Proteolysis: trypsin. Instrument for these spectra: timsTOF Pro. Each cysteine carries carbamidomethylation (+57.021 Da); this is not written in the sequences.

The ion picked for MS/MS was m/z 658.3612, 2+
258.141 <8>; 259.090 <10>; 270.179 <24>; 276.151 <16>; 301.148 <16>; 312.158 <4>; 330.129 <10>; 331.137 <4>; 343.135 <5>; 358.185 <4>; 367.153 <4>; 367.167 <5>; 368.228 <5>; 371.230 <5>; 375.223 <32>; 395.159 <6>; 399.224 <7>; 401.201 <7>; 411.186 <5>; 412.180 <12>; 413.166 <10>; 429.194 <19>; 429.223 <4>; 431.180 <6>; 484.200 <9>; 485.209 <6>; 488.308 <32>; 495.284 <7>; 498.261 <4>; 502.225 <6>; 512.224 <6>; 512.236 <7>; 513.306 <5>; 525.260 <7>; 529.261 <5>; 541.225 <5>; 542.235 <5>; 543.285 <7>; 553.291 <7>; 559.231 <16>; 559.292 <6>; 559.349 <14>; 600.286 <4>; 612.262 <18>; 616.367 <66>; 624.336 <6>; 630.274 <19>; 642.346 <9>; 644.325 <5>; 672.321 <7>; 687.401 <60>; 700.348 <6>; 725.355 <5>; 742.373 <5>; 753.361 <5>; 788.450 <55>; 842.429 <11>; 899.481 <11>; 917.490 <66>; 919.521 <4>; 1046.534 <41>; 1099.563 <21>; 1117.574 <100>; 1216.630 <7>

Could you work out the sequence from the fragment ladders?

The neutral mass of the precursor (m/z 658.3612, 2+) is 1314.708 Da.

The y series is read from the C-terminus and starts from water plus a proton (19.018):
y2 276.151: +257.133 = a gap consistent with A + W, or E + K, or R + T
y3 375.223: +99.072 = V
y4 488.308: +113.085 = L/I
y5 559.349: +71.041 = A
y6 616.367: +57.018 = G
y7 687.401: +71.034 = A
y8 788.450: +101.049 = T
y9 917.490: +129.040 = E
y10 1046.534: +129.044 = E
y11 1117.574: +71.040 = A
y12 1216.630: +99.056 = V
MH+ minus the last y ion: 99.09 = V

b series, N-terminal end first, starting from the mass of a proton (1.007):
b 270.179: +269.172 = a gap consistent with L/I + R
b 399.224: +129.045 = E
b 700.348: +301.124 = a gap consistent with D + W

So far the sequence reads VVAEETAGALV<gap 257.133>, with masses in place of the unread parts. Mass does not tell L from I, so L stands for either.

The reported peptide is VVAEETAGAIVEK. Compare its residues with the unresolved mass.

257.133: EK, 257.138 by calculation
Total: 1314.703 Da calculated, 1314.708 Da from the precursor.

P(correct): 0.99
Matched peaks:
276.15	y_2
375.22	y_3
488.31	y_4
559.35	y_5
616.37	y_6
687.40	y_7
788.45	y_8
917.49	y_9
1046.53	y_10
1117.57	y_11
559.29	y_11^2
1216.63	y_12
270.18	b_3
399.22	b_4
700.35	b_7
258.14	y_2-H2O
899.48	y_9-H2O
1099.56	y_11-H2O
371.23	a_4
259.09	int. EE
301.15	int. TAGA
330.13	int. AEE
429.19	int. VAEE